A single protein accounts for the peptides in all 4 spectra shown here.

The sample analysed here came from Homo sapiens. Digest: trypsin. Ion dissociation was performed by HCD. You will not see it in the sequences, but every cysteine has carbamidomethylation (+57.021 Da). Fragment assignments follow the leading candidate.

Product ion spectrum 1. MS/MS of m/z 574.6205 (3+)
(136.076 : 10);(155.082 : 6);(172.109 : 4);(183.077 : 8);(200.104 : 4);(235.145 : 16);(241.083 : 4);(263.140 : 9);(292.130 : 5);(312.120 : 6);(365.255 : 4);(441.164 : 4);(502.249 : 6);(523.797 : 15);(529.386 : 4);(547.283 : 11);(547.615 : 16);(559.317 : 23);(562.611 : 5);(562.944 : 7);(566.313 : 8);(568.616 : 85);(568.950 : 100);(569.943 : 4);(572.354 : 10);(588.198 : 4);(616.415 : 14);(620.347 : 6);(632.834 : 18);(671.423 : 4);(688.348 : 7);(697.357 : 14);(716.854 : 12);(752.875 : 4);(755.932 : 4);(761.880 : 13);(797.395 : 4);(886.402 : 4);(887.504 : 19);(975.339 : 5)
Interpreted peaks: y4 at 529.386, y5 at 616.415, y6++ at 365.255, y9++ at 523.797, y10++ at 559.317, y11++ at 632.834, y12++ at 697.357, y13++ at 761.880, y14++ at 797.395, b2 at 200.104, y12-H2O++ at 688.348, y13-H2O++ at 752.875, b2-NH3 at 183.077, b3-NH3 at 312.120, b4-NH3 at 441.164, b5-NH3 at 588.198, b9-H2O at 975.339, a2 at 172.109, precursor-H2O+++ at 568.616, precursor-NH3+++ at 568.950
Match: QAEEM(ox)ASDDLSLIRK
Est. probability: 99%

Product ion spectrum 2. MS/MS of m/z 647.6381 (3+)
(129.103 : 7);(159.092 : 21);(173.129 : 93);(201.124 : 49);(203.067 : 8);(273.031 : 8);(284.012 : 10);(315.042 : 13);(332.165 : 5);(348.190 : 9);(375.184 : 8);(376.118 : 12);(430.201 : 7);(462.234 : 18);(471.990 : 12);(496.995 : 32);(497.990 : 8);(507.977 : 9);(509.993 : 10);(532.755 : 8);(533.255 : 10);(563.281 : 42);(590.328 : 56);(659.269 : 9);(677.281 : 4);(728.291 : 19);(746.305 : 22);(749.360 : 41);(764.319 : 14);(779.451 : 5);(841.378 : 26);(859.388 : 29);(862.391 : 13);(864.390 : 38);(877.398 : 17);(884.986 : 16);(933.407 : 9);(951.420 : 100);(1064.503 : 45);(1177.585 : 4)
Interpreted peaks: y3 at 348.190, y4 at 462.234, y5 at 563.281, y6 at 749.360, y6++ at 375.184, y7 at 864.390, y8 at 951.420, y9 at 1064.503, y9++ at 532.755, y10 at 1177.585, b2 at 201.124, b3 at 332.165, b7 at 764.319, b8 at 877.398, y1-H2O at 129.103, y8-H2O at 933.407, b7-H2O at 746.305, b8-H2O at 859.388, a2 at 173.129, internal-DS at 203.067, internal-MED at 376.118, imm(W) at 159.092
Match: SIMEDSTILSDWTNSNK
Est. probability: 99%

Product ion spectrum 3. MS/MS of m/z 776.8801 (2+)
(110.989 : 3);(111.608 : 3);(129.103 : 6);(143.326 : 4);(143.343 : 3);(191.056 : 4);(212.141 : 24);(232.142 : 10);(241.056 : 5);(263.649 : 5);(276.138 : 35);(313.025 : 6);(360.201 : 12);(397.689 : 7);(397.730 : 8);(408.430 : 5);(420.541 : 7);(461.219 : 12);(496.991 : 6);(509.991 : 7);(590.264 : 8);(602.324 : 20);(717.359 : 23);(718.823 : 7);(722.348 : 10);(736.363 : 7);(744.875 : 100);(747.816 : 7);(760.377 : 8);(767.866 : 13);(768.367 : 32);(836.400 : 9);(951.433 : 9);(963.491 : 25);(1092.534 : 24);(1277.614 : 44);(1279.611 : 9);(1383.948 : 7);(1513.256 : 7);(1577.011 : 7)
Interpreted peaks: y2 at 232.142, y3 at 360.201, y5 at 602.324, y6 at 717.359, y8 at 963.491, y9 at 1092.534, y11 at 1277.614, b2 at 276.138, b4 at 461.219, b5 at 590.264, b7 at 836.400, b8 at 951.433, b2-CH4SO at 212.141, precursor-CH4SO++ at 744.875, precursor-H2O++ at 767.866, precursor-NH3++ at 768.367
Match: M(ox)KGQEFVDEIQGR
Est. probability: 99%

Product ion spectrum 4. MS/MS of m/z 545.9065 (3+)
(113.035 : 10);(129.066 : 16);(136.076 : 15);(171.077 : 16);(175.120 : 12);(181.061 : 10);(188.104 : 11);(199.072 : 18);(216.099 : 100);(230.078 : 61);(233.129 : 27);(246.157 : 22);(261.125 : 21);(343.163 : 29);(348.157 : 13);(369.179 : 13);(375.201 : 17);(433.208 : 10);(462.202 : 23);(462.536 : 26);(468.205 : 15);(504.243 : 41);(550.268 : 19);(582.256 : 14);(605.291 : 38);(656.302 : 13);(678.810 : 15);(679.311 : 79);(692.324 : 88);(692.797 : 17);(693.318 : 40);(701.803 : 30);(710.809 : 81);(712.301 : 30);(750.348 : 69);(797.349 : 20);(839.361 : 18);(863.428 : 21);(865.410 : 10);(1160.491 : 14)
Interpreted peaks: y1 at 175.120, y2 at 246.157, y3 at 375.201, y3++ at 188.104, y4 at 504.243, y5 at 605.291, y6 at 692.324, y7 at 839.361, y10 at 1160.491, y12++ at 710.809, b2 at 216.099, b7 at 797.349, y12-CH4SO++ at 678.810, y12-H2O++ at 701.803, b2-NH3 at 199.072, internal-PY-CO at 233.129, internal-PY at 261.125, internal-PYS at 348.157, internal-NPYS at 462.202, internal-PYSYA at 582.256, imm(Y) at 136.076
Match: TNPYSYAM(ox)STEEAR
Est. probability: 99%

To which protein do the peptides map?
Baculoviral IAP repeat-containing protein 2 (BIRC2, Q13490).

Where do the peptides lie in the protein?
SIMEDSTILSDWTNSNK (20-36), TNPYSYAMSTEEAR (174-187), MKGQEFVDEIQGR (339-351), QAEEMASDDLSLIRK (449-463).

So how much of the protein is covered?
59 out of 618 residues (10%).